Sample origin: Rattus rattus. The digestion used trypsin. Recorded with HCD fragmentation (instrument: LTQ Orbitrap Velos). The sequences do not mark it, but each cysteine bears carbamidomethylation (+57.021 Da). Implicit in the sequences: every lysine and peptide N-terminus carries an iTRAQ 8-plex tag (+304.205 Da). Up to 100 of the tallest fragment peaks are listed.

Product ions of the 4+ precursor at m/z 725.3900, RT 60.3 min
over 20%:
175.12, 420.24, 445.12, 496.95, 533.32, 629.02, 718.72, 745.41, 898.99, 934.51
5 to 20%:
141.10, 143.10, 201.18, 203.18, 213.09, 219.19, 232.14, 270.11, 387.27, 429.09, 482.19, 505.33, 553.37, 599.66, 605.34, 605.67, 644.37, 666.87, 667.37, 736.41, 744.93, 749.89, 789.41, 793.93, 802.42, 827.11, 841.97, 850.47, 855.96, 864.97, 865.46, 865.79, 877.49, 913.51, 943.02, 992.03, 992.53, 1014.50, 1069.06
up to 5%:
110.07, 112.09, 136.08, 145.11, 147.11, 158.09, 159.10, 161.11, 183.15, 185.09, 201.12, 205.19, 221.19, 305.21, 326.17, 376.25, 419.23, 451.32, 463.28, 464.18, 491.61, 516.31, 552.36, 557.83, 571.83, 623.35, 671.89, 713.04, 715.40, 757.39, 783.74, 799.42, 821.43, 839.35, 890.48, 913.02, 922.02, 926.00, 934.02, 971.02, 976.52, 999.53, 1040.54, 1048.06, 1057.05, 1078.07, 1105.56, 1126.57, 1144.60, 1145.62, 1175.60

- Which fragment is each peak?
  y1 +R 175.12; y3 +VL 387.27; y4 +E 516.31; y5 +Q 644.37; y10++ 666.87; y11++ +R 744.93; y11+++ 496.95; y14+++ +PID 605.34; y15++ +A 943.02; y15+++ 629.02; y16+++ +D 667.37; y18+++ +GP 718.72; y20+++ +PD 789.41; y21+++ +L 827.11; b1 +D 420.24; b2 +L 533.32; b4 +PD 745.41; b5 +G 802.42; b7 +PD 1014.50; y1-NH3 158.09; y11-NH3++ 736.41; y12-NH3++ 793.93; y13-NH3++ 850.47; y14-NH3++ 898.99; y15-H2O++ 934.02; y15-NH3++ 934.51; y16-NH3++ 992.03; y18-NH3++ 1069.06; y19-NH3++ 1126.57; a2 505.33; internal PD-CO 185.09; internal PD 213.09; internal PDG 270.11; internal LPD 326.17; internal PDGPD 482.19; immonium R-NH3 112.09; immonium Y 136.08; cleaved tag 305.21; y14+++ isotope 605.67; y16-NH3++ isotope 992.53

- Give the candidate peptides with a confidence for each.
  DLPDGPDAPIDRQQYLRQEVLR
Assignment confidence: 99%
Not ruled out: -